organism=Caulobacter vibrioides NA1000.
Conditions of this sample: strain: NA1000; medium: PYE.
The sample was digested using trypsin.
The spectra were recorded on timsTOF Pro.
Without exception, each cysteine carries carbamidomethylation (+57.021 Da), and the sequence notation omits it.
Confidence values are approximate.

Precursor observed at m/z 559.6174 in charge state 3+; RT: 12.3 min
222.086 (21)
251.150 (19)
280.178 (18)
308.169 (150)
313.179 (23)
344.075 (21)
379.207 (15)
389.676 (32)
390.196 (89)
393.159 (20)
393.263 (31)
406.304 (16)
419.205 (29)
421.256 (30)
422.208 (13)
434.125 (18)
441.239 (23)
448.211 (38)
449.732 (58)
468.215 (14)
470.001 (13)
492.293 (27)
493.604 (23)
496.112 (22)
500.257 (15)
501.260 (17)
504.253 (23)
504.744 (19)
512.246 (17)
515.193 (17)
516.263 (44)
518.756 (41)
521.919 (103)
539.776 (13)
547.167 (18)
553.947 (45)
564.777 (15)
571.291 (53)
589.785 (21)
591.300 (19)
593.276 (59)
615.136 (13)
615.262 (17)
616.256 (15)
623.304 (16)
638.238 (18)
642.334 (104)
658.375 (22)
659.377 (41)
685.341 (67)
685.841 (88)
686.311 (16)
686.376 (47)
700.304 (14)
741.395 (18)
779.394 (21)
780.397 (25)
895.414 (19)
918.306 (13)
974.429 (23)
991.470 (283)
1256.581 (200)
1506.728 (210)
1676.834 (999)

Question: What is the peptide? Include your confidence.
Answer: {"IGHIAGHPDHAASTHR": 0.99}

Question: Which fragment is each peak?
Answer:
- int(HI), 251.150
- a3, 280.178
- b3, 308.169
- int(GHIA), 379.207
- y7++, 390.196
- a4, 393.263
- b4, 421.256
- b9++, 449.732
- b5, 492.293
- y4, 500.257
- y15+++, 521.919
- precursor-NH3+++, 553.947
- y10++, 564.777
- y5, 571.291
- y11++, 593.276
- y6, 642.334
- a7, 658.375
- y13++, 685.341
- y13++ iso1, 685.841
- b7, 686.376
- y7, 779.394
- y9-NH3, 974.429
- y9, 991.470
- y12, 1256.581
- y14, 1506.728
- precursor, 1676.834